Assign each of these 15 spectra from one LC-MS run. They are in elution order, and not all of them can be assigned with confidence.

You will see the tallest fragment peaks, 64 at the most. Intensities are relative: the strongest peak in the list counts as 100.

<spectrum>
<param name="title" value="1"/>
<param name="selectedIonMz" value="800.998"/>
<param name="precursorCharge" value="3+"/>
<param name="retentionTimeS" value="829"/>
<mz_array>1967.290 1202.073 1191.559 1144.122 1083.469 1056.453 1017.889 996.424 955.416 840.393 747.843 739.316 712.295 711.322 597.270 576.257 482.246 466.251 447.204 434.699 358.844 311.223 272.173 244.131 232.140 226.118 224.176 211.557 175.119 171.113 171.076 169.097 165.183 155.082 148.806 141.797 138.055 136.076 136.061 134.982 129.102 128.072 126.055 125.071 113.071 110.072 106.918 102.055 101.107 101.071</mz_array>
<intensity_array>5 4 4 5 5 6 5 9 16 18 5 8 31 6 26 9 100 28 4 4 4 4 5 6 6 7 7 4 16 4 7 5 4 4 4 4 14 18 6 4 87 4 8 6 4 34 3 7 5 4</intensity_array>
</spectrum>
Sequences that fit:
  KGSSTDYQESM(+15.99)DTDKDDPH(+15.99)GR, probability 60%
  KGSSTDYQESM(+15.99)DTDKDDP(+15.99)HGR, probability 15%
Localization is not certain.
Peak assignments for the leading candidate: 101.071 -> imm. Q, 101.107 -> a1, 102.055 -> imm. E, 110.072 -> imm. H, 136.076 -> imm. Y, 169.097 -> b2-17, 175.119 -> y1, 232.140 -> y2, 482.246 -> y4, 576.257 -> b6, 597.270 -> y5, 712.295 -> y6, 739.316 -> b7, 840.393 -> y7, 955.416 -> y8, 996.424 -> b9, 1056.453 -> y9, 1083.469 -> b10

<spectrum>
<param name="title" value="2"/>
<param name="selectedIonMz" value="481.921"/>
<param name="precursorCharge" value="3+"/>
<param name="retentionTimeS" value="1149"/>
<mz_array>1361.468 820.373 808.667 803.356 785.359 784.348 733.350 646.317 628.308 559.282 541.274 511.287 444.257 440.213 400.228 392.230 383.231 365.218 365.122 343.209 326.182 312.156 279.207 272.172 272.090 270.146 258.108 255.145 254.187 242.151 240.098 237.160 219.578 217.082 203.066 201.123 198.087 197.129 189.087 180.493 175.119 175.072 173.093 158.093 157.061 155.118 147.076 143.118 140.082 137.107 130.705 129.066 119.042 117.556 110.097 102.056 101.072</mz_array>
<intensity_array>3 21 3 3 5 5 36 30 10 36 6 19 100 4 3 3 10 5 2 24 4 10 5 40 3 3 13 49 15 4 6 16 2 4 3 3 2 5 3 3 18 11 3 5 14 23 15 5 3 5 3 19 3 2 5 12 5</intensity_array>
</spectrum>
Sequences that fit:
  (+26.02)-VKEQLSSSDTAPR, probability 75%
Peak assignments: 101.072 -> imm. Q, 102.056 -> imm. E, 147.076 -> int(SS-28), 157.061 -> int(SS-18), 158.093 -> y1-17, 173.093 -> int(TA), 175.072 -> int(SS), 175.119 -> y1, 189.087 -> int(DT-28), 201.123 -> int(LS), 203.066 -> int(SD), 217.082 -> int(DT), 237.160 -> b2-17, 240.098 -> int(EQ-18), 242.151 -> int(QL), 254.187 -> b2, 255.145 -> y2-17, 258.108 -> int(EQ), 270.146 -> int(TAP), 272.172 -> y2, 326.182 -> y3-17, 343.209 -> y3, 365.218 -> b3-18, 383.231 -> b3, 444.257 -> y4, 511.287 -> b4, 541.274 -> y5-18, 559.282 -> y5, 628.308 -> y6-18, 646.317 -> y6, 733.350 -> y7, 803.356 -> y8-17, 820.373 -> y8

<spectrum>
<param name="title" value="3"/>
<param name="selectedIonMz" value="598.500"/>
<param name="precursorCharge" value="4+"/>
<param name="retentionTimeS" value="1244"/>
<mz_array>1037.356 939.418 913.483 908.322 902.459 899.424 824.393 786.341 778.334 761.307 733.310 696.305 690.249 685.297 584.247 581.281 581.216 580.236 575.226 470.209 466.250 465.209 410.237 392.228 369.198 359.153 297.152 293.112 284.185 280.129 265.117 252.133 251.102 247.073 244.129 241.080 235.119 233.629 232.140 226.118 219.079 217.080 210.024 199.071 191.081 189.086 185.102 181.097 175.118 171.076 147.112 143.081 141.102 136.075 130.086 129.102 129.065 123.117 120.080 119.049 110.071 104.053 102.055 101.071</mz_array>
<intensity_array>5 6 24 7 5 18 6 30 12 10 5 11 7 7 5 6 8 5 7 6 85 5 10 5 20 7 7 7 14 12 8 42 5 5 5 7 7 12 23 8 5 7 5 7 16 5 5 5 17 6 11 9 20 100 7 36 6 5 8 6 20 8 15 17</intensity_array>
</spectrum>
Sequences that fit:
  KGSSTDYQESMDTDKDDPHGR and a sodium ion in place of a proton (+21.982 Da), position not fixed by the fragments, probability 40%
Peak assignments: 101.071 -> imm. Q, 102.055 -> imm. E, 104.053 -> imm. M, 110.071 -> imm. H, 136.075 -> imm. Y, 171.076 -> int(ST-18), 175.118 -> y1, 185.102 -> y3(2+), 189.086 -> int(ST), 199.071 -> int(ES-18), 217.080 -> int(ES), 219.079 -> int(SM), 232.140 -> y2, 233.629 -> y4(2+), 235.119 -> int(PH), 244.129 -> int(DK), 247.073 -> int(MD), 359.153 -> int(DKD), 369.198 -> y3, 466.250 -> y4, 470.209 -> y8(2+), 580.236 -> b6-18, 581.216 -> b6-17, 581.281 -> y5, 696.305 -> y6, 733.310 -> a7, 761.307 -> b7, 824.393 -> y7, 939.418 -> y8

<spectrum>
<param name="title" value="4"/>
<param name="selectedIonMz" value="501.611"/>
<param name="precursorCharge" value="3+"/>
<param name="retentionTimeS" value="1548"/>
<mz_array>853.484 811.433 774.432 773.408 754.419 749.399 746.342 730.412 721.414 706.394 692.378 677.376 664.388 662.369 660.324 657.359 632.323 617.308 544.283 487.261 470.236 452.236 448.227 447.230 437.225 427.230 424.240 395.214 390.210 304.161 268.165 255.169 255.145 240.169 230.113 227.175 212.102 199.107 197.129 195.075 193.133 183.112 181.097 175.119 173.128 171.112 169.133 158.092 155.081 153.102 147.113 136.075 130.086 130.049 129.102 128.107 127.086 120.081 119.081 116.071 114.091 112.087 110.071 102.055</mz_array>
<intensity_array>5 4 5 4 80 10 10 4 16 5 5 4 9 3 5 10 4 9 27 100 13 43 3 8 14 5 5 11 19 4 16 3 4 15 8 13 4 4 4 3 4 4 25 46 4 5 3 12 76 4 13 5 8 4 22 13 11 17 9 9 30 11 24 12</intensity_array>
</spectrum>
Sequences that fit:
  RTH(+57.02)PTVPGIPGGTR, probability 60%
  (+57.02)-RTHPTVPGIPGGTR, probability 5%
Localization is not certain.
Peak assignments for the leading candidate: 110.071 -> imm. H, 112.087 -> imm. R-17, 127.086 -> int(PG-28), 155.081 -> int(PG), 158.092 -> y1-17, 169.133 -> int(VP-28), 171.112 -> int(GI), 175.119 -> y1, 181.097 -> int(PT-18), 197.129 -> int(VP), 199.107 -> int(PT), 212.102 -> int(PGG), 268.165 -> int(PGI), 390.210 -> y4, 424.240 -> a3, 452.236 -> b3, 470.236 -> y5-17, 487.261 -> y5, 632.323 -> b5-18, 657.359 -> y7, 721.414 -> a6, 749.399 -> b6, 754.419 -> y8, 853.484 -> y9

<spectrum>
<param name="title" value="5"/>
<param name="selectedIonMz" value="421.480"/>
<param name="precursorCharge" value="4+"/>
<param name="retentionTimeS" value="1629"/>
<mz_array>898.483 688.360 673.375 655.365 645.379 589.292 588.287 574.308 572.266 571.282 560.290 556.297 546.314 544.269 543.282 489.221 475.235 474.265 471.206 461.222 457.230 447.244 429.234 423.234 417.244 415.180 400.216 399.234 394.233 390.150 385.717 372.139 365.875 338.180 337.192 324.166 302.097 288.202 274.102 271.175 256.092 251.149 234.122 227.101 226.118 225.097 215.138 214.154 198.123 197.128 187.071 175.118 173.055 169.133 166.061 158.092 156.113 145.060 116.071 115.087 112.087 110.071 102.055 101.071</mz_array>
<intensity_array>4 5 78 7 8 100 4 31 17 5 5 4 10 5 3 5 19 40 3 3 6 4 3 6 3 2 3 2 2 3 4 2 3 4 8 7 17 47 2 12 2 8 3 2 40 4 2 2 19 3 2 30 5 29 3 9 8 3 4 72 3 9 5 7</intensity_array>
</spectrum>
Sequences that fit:
  LHSHVVPQPVN(+0.98)GEIR, probability 99%
Monoisotopic mass: 1681.8900 Da; Cleavages seen: 13 of 14; Source protein: Basic helix-loop-helix ARNT-like protein 1 (BMAL1, O00327)
Peak assignments: 101.071 -> imm. Q, 102.055 -> imm. E, 110.071 -> imm. H, 112.087 -> imm. R-17, 145.060 -> int(N(+0.98)G-28), 158.092 -> y1-17, 169.133 -> int(VP-28), 173.055 -> int(N(+0.98)G), 175.118 -> y1, 187.071 -> int(GE), 197.128 -> int(VP), 198.123 -> int(PQ-28), 225.097 -> int(HS), 226.118 -> int(PQ), 251.149 -> b2, 271.175 -> y2-17, 288.202 -> y2, 302.097 -> int(N(+0.98)GE), 324.166 -> int(SHV), 337.192 -> b6(2+), 338.180 -> b3, 385.717 -> b7(2+), 399.234 -> y3-18, 400.216 -> y3-17, 415.180 -> int(N(+0.98)GEI), 417.244 -> y3, 423.234 -> int(SHVV), 447.244 -> a4, 457.230 -> b4-18, 461.222 -> int(HSHV), 474.265 -> y4, 475.235 -> b4, 546.314 -> a5, 556.297 -> b5-18, 571.282 -> y5-18, 572.266 -> y5-17, 574.308 -> b5, 589.292 -> y5, 645.379 -> a6, 655.365 -> b6-18, 673.375 -> b6, 688.360 -> y6, 898.483 -> b8

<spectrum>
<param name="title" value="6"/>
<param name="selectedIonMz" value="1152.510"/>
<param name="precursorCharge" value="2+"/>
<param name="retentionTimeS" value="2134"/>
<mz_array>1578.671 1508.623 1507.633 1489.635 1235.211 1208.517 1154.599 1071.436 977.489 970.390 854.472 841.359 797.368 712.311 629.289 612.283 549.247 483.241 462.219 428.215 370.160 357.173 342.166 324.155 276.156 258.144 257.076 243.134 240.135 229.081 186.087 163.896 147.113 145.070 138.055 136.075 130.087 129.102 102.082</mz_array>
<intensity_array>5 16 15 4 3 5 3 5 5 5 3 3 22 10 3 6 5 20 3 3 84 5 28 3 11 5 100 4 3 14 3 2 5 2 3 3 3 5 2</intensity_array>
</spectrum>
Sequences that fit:
  (+26.02)-DDIIENAPTTHTEEYSGEEK, probability 90%
Monoisotopic mass: 2303.0077 Da; Cleavages seen: 15 of 19; Source protein: Protein arginine N-methyltransferase 5 (PRMT5, O14744)
Peak assignments: 129.102 -> y1-18, 130.087 -> y1-17, 136.075 -> imm. Y, 147.113 -> y1, 186.087 -> int(NA), 229.081 -> a2, 243.134 -> int(IE), 257.076 -> b2, 258.144 -> y2-18, 276.156 -> y2, 342.166 -> a3, 357.173 -> int(IEN), 370.160 -> b3, 428.215 -> int(IENA), 462.219 -> y4, 483.241 -> b4, 549.247 -> y5, 612.283 -> b5, 712.311 -> y6, 797.368 -> b7, 841.359 -> y7, 970.390 -> y8, 1071.436 -> y9, 1208.517 -> y10, 1489.635 -> y13-18, 1507.633 -> y13, 1578.671 -> y14

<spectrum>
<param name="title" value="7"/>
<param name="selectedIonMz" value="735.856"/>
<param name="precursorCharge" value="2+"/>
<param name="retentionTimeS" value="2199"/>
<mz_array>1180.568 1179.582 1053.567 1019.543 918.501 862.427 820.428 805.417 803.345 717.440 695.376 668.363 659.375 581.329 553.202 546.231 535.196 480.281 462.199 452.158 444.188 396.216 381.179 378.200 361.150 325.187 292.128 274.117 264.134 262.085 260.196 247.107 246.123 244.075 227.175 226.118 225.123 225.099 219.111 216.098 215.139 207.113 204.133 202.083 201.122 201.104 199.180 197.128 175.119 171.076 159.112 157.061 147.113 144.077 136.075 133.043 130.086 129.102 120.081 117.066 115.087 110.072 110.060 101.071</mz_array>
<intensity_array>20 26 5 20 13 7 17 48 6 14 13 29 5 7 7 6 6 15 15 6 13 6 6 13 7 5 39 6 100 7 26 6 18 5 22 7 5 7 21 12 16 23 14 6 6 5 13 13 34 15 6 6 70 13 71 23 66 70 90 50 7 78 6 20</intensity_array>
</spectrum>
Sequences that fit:
  (+57.02)-SFC(+57.02)TIHSTGYLK, probability 70%
Peak assignments: 110.072 -> imm. H, 117.066 -> a1, 120.081 -> imm. F, 129.102 -> y1-18, 130.086 -> y1-17, 133.043 -> imm. C(cam), 136.075 -> imm. Y, 147.113 -> y1, 197.128 -> int(TI-18), 215.139 -> int(TI), 225.099 -> int(HS), 244.075 -> int(C(+57.02)T-18), 260.196 -> y2, 262.085 -> int(C(+57.02)T), 264.134 -> a2, 274.117 -> b2-18, 292.128 -> b2, 452.158 -> b3, 480.281 -> y4, 535.196 -> b4-18, 553.202 -> b4, 581.329 -> y5, 668.363 -> y6, 803.345 -> b6, 805.417 -> y7, 918.501 -> y8, 1019.543 -> y9, 1179.582 -> y10

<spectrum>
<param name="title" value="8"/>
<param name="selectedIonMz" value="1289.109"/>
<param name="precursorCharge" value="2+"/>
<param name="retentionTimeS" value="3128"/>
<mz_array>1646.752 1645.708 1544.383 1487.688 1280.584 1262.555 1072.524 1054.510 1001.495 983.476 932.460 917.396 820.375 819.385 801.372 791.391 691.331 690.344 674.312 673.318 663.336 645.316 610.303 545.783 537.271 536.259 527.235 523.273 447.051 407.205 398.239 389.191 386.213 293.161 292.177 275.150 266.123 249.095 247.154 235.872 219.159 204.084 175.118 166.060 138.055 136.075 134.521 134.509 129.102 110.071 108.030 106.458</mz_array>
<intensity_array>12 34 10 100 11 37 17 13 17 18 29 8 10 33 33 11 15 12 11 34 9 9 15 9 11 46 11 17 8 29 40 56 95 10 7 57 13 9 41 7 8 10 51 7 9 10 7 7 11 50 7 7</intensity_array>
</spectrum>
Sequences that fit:
  (+42.01)-LHNFHQLSAPQPC(+57.02)FTFSHPNR, probability 90%
Monoisotopic mass: 2576.2131 Da; Cleavages seen: 11 of 20; Source protein: Protein arginine N-methyltransferase 5 (PRMT5, O14744)
Peak assignments: 110.071 -> imm. H, 175.118 -> y1, 266.123 -> int(HQ), 275.150 -> b2-18, 293.161 -> b2, 386.213 -> y3, 389.191 -> b3-18, 407.205 -> b3, 523.273 -> y4, 527.235 -> int(NFHQ), 536.259 -> b4-18, 610.303 -> y5, 663.336 -> a5, 673.318 -> b5-18, 674.312 -> b5-17, 691.331 -> b5, 791.391 -> a6, 801.372 -> b6-18, 819.385 -> b6, 932.460 -> b7, 1001.495 -> b8-18, 1072.524 -> b9-18, 1262.555 -> y10, 1280.584 -> parent-17(2+), 1487.688 -> y12

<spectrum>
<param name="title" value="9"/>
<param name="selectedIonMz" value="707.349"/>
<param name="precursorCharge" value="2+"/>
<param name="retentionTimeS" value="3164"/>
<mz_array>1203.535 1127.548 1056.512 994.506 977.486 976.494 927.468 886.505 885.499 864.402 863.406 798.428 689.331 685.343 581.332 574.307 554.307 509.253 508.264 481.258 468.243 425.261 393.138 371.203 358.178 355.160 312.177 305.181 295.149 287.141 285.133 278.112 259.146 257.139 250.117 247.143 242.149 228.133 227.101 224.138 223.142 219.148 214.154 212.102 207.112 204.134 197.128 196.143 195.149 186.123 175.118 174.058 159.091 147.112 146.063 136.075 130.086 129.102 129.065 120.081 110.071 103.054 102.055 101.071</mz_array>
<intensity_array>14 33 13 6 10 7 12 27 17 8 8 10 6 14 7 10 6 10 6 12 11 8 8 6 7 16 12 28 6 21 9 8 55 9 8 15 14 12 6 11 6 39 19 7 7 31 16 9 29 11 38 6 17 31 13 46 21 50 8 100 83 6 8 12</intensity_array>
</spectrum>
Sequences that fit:
  (+26.02)-M(+15.99)IAEEIMEIHR, probability 90%
Monoisotopic mass: 1412.6792 Da; Cleavages seen: 10 of 10; Source protein: Basic helix-loop-helix ARNT-like protein 1 (BMAL1, O00327)
Peak assignments: 102.055 -> imm. E, 110.071 -> imm. H, 146.063 -> a1, 174.058 -> b1, 175.118 -> y1, 223.142 -> b2-64, 259.146 -> a2, 287.141 -> b2, 295.149 -> y2-17, 312.177 -> y2, 358.178 -> b3, 425.261 -> y3, 554.307 -> y4, 685.343 -> y5, 798.428 -> y6, 927.468 -> y7, 1056.512 -> y8, 1127.548 -> y9

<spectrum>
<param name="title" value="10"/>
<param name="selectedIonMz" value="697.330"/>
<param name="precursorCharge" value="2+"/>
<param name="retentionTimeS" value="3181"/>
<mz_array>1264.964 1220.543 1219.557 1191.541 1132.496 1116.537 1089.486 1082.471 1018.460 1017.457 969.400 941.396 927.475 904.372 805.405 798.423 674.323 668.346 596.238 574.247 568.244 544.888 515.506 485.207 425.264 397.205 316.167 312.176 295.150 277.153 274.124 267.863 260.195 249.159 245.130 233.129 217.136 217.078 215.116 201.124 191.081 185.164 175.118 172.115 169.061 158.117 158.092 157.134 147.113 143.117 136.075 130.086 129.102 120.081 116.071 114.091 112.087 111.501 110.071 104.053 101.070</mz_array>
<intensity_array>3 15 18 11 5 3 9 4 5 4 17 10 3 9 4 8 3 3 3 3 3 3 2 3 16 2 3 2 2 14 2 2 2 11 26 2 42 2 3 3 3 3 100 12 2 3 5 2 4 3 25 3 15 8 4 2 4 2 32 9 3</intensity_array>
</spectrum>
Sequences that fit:
  MIAEEIMEIHR with a sodium ion in place of a proton (+21.982 Da); the site is not settled, probability 90%
Source protein: Basic helix-loop-helix ARNT-like protein 1 (BMAL1, O00327)
Peak assignments: 104.053 -> imm. M, 110.071 -> imm. H, 112.087 -> imm. R-17, 158.092 -> y1-17, 175.118 -> y1, 217.136 -> a2, 245.130 -> b2, 295.150 -> y2-17, 312.176 -> y2, 316.167 -> b3, 425.264 -> y3, 596.238 -> b5, 798.423 -> y6, 927.475 -> y7, 969.400 -> b8, 1082.471 -> b9, 1132.496 -> y9-17, 1191.541 -> a10, 1219.557 -> b10

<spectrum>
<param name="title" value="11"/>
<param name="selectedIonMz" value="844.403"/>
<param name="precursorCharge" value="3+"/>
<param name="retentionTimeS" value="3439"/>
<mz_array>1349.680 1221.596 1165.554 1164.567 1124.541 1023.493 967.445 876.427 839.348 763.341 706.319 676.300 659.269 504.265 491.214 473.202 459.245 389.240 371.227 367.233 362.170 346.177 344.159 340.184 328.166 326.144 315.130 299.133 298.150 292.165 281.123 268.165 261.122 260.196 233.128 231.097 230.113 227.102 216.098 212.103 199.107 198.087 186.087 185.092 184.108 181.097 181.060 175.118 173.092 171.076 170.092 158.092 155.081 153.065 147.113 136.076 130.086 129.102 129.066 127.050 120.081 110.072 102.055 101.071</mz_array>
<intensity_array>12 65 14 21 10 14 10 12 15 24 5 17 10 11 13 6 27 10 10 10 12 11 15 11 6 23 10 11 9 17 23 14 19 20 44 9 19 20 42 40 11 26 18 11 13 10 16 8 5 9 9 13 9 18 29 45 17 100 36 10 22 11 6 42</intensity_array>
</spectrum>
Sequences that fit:
  GATNPYTEANYKPTFLSD(+57.02)DELK, probability 70%
Peak assignments: 101.071 -> a2, 102.055 -> imm. E, 120.081 -> imm. F, 129.066 -> b2, 129.102 -> y1-18, 130.086 -> y1-17, 136.076 -> imm. Y, 147.113 -> y1, 212.103 -> b3-18, 230.113 -> b3, 260.196 -> y2, 315.130 -> int(EAN), 326.144 -> b4-18, 328.166 -> int(PTF-18), 344.159 -> b4, 346.177 -> int(PTF), 362.170 -> int(PYT), 371.227 -> y3-18, 389.240 -> y3, 491.214 -> int(PYTE), 504.265 -> y4, 763.341 -> y6, 876.427 -> y7, 1023.493 -> y8, 1124.541 -> y9, 1221.596 -> y10, 1349.680 -> y11

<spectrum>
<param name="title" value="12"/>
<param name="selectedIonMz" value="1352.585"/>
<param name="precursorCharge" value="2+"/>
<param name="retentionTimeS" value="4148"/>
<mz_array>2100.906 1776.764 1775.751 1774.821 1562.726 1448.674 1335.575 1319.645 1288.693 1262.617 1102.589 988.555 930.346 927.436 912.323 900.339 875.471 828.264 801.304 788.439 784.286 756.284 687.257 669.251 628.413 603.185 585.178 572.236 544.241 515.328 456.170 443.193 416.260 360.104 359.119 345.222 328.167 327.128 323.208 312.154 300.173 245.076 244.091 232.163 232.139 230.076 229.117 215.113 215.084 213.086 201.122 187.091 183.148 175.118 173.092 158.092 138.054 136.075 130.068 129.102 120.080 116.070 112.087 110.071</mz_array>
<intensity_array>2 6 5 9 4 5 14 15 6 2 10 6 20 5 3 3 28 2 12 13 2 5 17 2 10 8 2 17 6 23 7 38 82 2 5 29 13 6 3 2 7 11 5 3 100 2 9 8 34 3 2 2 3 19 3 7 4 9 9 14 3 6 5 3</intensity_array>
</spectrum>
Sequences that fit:
  (+26.02)-MGLDEDNEPDNEGC(+57.02)NLSC(+57.02)LVAIGR, probability 90%
Monoisotopic mass: 2703.1575 Da; Cleavages seen: 21 of 23; Source protein: Basic helix-loop-helix ARNT-like protein 1 (BMAL1, O00327)
Peak assignments: 112.087 -> imm. R-17, 130.068 -> a1, 158.092 -> y1-17, 175.118 -> y1, 187.091 -> a2, 201.122 -> int(LS), 213.086 -> int(PD), 215.084 -> b2, 215.113 -> y2-17, 229.117 -> int(LD), 230.076 -> int(DN), 232.139 -> y2, 244.091 -> int(NE), 245.076 -> int(DE), 300.173 -> a3, 327.128 -> int(PDN), 328.167 -> b3, 345.222 -> y3, 359.119 -> int(EDN), 360.104 -> int(DED), 416.260 -> y4, 443.193 -> b4, 456.170 -> int(DNEP), 515.328 -> y5, 544.241 -> a5, 572.236 -> b5, 628.413 -> y6, 669.251 -> b6-18, 687.257 -> b6, 784.286 -> b7-17, 788.439 -> y7, 801.304 -> b7, 875.471 -> y8, 912.323 -> b8-18, 930.346 -> b8, 988.555 -> y9, 1102.589 -> y10, 1262.617 -> y11, 1319.645 -> y12, 1448.674 -> y13, 1562.726 -> y14, 1774.821 -> y16

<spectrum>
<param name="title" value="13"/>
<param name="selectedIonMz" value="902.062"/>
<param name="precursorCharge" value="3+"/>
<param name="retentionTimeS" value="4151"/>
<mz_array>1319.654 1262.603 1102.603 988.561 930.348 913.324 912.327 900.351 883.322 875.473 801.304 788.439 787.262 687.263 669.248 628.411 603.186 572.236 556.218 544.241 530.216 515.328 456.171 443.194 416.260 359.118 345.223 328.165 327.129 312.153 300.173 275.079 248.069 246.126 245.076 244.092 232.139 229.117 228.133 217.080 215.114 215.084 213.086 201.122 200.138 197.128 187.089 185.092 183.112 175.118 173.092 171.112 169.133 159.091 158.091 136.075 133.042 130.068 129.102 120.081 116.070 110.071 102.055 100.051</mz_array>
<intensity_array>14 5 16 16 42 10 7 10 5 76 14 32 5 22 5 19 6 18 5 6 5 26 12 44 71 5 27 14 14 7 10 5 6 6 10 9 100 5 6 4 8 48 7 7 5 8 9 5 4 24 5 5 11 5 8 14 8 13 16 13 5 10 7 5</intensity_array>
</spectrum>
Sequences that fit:
  (+26.02)-MGLDEDNEPDNEGC(+57.02)NLSC(+57.02)LVAIGR, probability 90%
Monoisotopic mass: 2703.1575 Da; Cleavages seen: 18 of 23; Source protein: Basic helix-loop-helix ARNT-like protein 1 (BMAL1, O00327)
Peak assignments: 102.055 -> imm. E, 130.068 -> a1, 133.042 -> imm. C(cam), 158.091 -> y1-17, 171.112 -> int(GL), 175.118 -> y1, 183.112 -> int(LS-18), 185.092 -> int(PD-28), 187.089 -> a2, 200.138 -> int(NL-28), 201.122 -> int(LS), 213.086 -> int(PD), 215.084 -> b2, 215.114 -> y2-17, 217.080 -> int(DE-28), 228.133 -> int(NL), 229.117 -> int(LD), 232.139 -> y2, 244.092 -> int(NE), 245.076 -> int(DE), 248.069 -> int(SC(+57.02)), 275.079 -> int(C(+57.02)N), 300.173 -> a3, 327.129 -> int(PDN), 328.165 -> b3, 345.223 -> y3, 359.118 -> int(EDN), 416.260 -> y4, 443.194 -> b4, 456.171 -> int(DNEP), 515.328 -> y5, 544.241 -> a5, 572.236 -> b5, 628.411 -> y6, 669.248 -> b6-18, 687.263 -> b6, 788.439 -> y7, 801.304 -> b7, 875.473 -> y8, 913.324 -> b8-17, 930.348 -> b8, 988.561 -> y9, 1102.603 -> y10, 1319.654 -> y12

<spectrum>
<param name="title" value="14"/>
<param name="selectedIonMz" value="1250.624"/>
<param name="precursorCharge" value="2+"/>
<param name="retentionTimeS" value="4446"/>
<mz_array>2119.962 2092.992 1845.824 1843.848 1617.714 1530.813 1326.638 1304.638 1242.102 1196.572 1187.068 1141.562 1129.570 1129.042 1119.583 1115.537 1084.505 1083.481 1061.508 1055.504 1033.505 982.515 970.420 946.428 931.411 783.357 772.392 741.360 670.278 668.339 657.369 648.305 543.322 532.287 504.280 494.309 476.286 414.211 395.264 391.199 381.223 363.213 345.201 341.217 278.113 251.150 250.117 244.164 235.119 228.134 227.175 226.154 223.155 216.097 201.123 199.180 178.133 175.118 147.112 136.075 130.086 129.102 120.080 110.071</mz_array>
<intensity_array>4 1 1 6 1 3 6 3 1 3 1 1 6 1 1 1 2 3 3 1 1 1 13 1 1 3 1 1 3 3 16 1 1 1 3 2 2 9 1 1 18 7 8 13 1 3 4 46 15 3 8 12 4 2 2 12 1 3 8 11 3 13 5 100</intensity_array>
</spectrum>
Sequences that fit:
  ILNYSQNDLIGQSLFDYLHPK plus a sodium ion in place of a proton (+21.982 Da), site not determined, probability 90%
Source protein: Basic helix-loop-helix ARNT-like protein 1 (BMAL1, O00327)
Peak assignments: 110.071 -> imm. H, 120.080 -> imm. F, 129.102 -> y1-18, 130.086 -> y1-17, 136.075 -> imm. Y, 147.112 -> y1, 199.180 -> a2, 201.123 -> int(SL), 216.097 -> int(SQ), 223.155 -> int(LH-28), 226.154 -> y2-18, 227.175 -> b2, 228.134 -> int(LN), 235.119 -> int(HP), 244.164 -> y2, 250.117 -> int(NY-28), 251.150 -> int(LH), 278.113 -> int(NY), 341.217 -> b3, 363.213 -> y3-18, 381.223 -> y3, 414.211 -> int(YLH), 476.286 -> a4, 494.309 -> y4, 504.280 -> b4, 657.369 -> y5, 772.392 -> y6, 970.420 -> b8, 1119.583 -> y9, 1129.042 -> b19(2+), 1242.102 -> parent-17(2+), 1530.813 -> y13

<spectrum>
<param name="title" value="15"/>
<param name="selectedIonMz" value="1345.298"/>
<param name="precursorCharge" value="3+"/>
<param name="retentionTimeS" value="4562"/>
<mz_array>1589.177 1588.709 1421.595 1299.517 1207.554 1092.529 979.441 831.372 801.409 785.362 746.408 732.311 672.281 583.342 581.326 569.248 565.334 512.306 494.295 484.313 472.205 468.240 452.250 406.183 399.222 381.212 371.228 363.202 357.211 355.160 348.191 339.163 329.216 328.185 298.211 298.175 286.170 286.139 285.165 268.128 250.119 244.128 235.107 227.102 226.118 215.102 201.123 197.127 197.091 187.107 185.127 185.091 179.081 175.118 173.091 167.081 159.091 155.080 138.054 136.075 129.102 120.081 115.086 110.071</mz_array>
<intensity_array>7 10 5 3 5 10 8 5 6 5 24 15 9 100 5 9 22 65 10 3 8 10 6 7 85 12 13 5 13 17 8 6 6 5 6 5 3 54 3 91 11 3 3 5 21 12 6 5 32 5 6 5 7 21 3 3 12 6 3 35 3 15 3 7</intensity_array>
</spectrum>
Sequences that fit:
  (+42.01)-ATAILAYLPQELLGTSC(+57.02)YEYFHQDDIGHLAEC(+57.02)HR, probability 40%
Peak assignments: 110.071 -> imm. H, 120.081 -> imm. F, 136.075 -> imm. Y, 155.080 -> int(TA-18), 173.091 -> int(TA), 175.118 -> y1, 185.127 -> int(AI), 187.107 -> a2, 197.091 -> b2-18, 215.102 -> b2, 226.118 -> int(PQ), 235.107 -> int(AY), 268.128 -> b3-18, 286.139 -> b3, 298.211 -> int(AIL), 348.191 -> int(LAY), 355.160 -> int(PQE), 371.228 -> a4, 381.212 -> b4-18, 399.222 -> b4, 468.240 -> int(LPQE), 472.205 -> y3, 484.313 -> a5, 494.295 -> b5-18, 512.306 -> b5, 565.334 -> b6-18, 581.326 -> int(PQELL), 583.342 -> b6, 672.281 -> y5, 746.408 -> b7, 785.362 -> y6, 979.441 -> y8, 1092.529 -> y9, 1207.554 -> y10

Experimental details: Species sampled: Homo sapiens. Pull-down proteins separated by gel; bands excised and in-gel digested; nanoLC (Easy nLC 1000) coupled to Q Exactive, data-dependent acquisition, MS1 resolution 70,000, m/z 300–1600. Digestion protease: trypsin. Instrument used: Q Exactive. Fragmentation used: HCD.